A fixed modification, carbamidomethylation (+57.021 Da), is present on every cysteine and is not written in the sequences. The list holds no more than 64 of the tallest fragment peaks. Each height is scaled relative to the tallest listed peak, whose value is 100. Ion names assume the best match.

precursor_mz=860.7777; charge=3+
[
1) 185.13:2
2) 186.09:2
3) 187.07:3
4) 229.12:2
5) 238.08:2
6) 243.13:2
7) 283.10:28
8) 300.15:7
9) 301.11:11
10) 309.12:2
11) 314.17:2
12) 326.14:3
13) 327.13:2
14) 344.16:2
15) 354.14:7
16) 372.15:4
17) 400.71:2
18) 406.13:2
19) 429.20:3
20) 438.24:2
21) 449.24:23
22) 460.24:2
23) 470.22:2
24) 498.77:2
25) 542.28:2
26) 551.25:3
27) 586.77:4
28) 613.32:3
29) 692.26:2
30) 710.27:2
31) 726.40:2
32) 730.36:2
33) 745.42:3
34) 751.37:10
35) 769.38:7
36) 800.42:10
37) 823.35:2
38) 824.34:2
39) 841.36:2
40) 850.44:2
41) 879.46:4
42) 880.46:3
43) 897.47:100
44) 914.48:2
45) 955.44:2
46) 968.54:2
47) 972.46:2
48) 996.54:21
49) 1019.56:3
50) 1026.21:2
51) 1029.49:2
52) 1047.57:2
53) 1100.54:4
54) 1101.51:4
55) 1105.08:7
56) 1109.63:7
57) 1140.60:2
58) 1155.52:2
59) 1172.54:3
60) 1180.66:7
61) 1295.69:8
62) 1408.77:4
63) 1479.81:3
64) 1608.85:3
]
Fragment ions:
y4	460.24
y7	800.42
y7²⁺	400.71
y8	897.47
y8²⁺	449.24
y9	996.54
y9²⁺	498.77
y10	1109.63
y11	1180.66
y12	1295.69
y13	1408.77
y14	1479.81
y15	1608.85
y18²⁺	968.54
y20²⁺	1047.57
b2	187.07
b3	301.11
b4	372.15
y8-H2O	879.46
b3-H2O	283.10
b4-H2O	354.14
b9-NH3	841.36
a4	344.16
internal AL	185.13
internal NA	186.09
internal LD	229.12
internal LE	243.13
internal ALD	300.15
internal LEA	314.17
internal EALD	429.20
internal PPSR	438.24
Matches:
1. EGNANGTTLLEALDAIVPPSRPTDK picked at isotope +1	90%
Molecular formula: C110H183N31O40
Calculated monoisotopic mass: 2578.3239 Da
Matched intensity: 74%
Backbone bonds with an ion: 15 of 24
Order taken from the database: E1-G2, G6-T7, T8-L10, P19-R21, P22-K25

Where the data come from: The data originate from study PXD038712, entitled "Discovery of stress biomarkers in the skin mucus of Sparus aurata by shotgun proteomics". This sample is of Sparus aurata origin. Experimental condition: material: skin mucus; treatment: hypoxia. Protein cleavage by trypsin. Spectra from Q Exactive.